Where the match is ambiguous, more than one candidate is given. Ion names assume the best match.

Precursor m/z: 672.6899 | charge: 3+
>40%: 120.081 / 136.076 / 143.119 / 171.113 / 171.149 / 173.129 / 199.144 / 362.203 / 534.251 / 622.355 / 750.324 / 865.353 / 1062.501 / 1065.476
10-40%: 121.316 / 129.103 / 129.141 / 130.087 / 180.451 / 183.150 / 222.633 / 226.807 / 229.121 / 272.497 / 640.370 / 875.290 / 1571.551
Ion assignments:
362.203	y4
534.251	y6
750.324	y8
865.353	y9
1065.476	y11
199.144	b2
129.103	y1-H2O
130.087	y1-NH3
171.149	a2
640.370	int(PINTTL)
Possible sequences:
1. VVPINTTLLSIDSEGN[Deamidated]GGTK | 0.90
Formula: C86H146N22O33
Bond coverage: 6 of 19
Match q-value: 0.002
Protein: Basic 7S globulin-like (OLEA9_A000462, A0A8S0VLB5)
Position in protein: 273-292
Taxon: Olea europaea
Observed mass: 2015.048 Da
Stretches of unproven order: P3-L9, S10-I11, S13-E14, G15-N16, G17-K20

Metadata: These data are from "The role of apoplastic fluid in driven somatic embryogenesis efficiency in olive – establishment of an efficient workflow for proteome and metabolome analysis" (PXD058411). This one is from Olea europaea subsp. europaea. Sample conditions: strain: cultivar Galega vulgar, embryogenic line; material: conditioned culture medium (secretome). Cleaved with trypsin. Which instrument? Orbitrap Exploris 240.